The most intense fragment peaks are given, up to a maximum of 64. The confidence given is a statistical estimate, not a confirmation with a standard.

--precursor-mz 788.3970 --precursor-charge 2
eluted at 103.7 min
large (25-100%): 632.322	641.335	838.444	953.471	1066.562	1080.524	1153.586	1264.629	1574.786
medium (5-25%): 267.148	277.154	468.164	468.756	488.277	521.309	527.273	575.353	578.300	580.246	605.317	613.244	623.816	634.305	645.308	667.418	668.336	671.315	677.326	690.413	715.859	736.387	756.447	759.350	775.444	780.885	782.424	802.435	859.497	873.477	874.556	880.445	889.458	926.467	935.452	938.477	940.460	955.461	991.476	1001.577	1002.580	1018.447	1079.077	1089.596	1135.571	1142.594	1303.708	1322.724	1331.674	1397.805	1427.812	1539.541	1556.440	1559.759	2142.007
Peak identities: {"y4": 521.309, "y5": 668.336, "y7": 838.444, "y8": 953.471, "y9": 1066.562, "y10": 1153.586, "y11^2+": 641.335, "y8-H2O": 935.452, "y10-H2O": 1135.571, "y11-NH3": 1264.629, "y11-H2O^2+": 632.322, "b5-H2O": 605.317, "a2": 267.148}
First choice: FFQSLDGIM(ox)FINK, secure, 99%
PTMs: oxidation on M9 | Molecular formula: C74H110N16O20S | Error: -0.5 ppm | Share of listed intensity explained: 38% | Backbone bonds with an ion: 7 of 12 | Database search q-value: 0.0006 | Observed mass: 1574.779 Da | Order not shown by the fragments: G7-I8, F10-K13

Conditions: The sample was prepared from Homo sapiens. Digested with trypsin. Data were collected on timsTOF Pro 2.